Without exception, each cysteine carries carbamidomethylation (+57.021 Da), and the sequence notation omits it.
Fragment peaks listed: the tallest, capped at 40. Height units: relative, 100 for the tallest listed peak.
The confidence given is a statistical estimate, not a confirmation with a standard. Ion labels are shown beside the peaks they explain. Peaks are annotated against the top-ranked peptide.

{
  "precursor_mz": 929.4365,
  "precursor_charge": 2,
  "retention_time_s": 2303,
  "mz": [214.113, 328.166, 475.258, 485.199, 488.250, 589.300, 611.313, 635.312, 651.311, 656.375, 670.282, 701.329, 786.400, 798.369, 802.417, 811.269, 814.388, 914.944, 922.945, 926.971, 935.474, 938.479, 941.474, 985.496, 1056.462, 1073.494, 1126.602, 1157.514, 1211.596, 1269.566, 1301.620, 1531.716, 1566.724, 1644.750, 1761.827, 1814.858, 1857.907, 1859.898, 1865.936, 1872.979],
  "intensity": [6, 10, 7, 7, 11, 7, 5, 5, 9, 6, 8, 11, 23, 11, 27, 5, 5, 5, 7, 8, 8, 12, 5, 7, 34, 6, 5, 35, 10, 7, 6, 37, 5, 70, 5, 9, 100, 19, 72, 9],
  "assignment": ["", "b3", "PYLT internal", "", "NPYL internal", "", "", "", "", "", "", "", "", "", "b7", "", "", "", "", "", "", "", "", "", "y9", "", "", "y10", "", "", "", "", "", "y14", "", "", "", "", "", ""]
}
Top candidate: NVNPYLTPFNEDGSYK
Match confidence: 90%
Calculated monoisotopic mass: 1856.8581 Da; Matched intensity: 30%; Neutral mass: 1856.858 Da

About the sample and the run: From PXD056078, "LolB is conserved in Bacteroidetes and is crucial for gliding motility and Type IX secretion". Sample: Flavobacterium johnsoniae. Proteins were cut into peptides with trypsin. The instrument in this experiment was timsTOF Pro.